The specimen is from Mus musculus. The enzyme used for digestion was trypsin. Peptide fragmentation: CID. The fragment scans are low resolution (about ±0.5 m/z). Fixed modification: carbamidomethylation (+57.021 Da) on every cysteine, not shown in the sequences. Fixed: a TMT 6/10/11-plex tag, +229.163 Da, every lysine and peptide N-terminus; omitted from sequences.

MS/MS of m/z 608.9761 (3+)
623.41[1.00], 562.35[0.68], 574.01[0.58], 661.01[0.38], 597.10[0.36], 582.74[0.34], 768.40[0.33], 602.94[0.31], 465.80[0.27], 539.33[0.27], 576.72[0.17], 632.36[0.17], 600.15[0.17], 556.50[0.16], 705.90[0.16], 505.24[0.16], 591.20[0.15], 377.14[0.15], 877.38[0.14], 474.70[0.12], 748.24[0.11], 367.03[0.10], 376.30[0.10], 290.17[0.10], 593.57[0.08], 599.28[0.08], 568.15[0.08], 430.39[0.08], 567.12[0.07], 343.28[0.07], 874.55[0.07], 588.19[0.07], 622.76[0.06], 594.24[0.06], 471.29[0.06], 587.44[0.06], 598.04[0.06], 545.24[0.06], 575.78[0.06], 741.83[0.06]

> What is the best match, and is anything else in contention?
STSALSTAESVGQSDR (confidence 99%)

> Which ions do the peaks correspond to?
623.41 [b11-H2O²⁺]; 562.35 [y5]; 574.01 [b10-H2O²⁺]; 661.01 [y13²⁺ or b12²⁺]; 582.74 [b10²⁺]; 768.40 [b14²⁺]; 602.94 [p-H2O³⁺]; 465.80 [b8-H2O²⁺ or y9-H2O²⁺]; 539.33 [b9²⁺]; 632.36 [b11²⁺]; 505.24 [y4 or b3]; 377.14 [y3]; 877.38 [y8 or b7]; 474.70 [y9²⁺ or b8²⁺]; 748.24 [y7]; 290.17 [y2]; 545.24 [y5-NH3]

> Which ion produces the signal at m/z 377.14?
The ion at m/z 377.14 is y3, corresponding to the last 3 residues (SDR), charge 1+.

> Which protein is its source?
Isoform 2 of CLIP-associating protein 1 (Clasp1, Q80TV8-2), residues 778 to 793.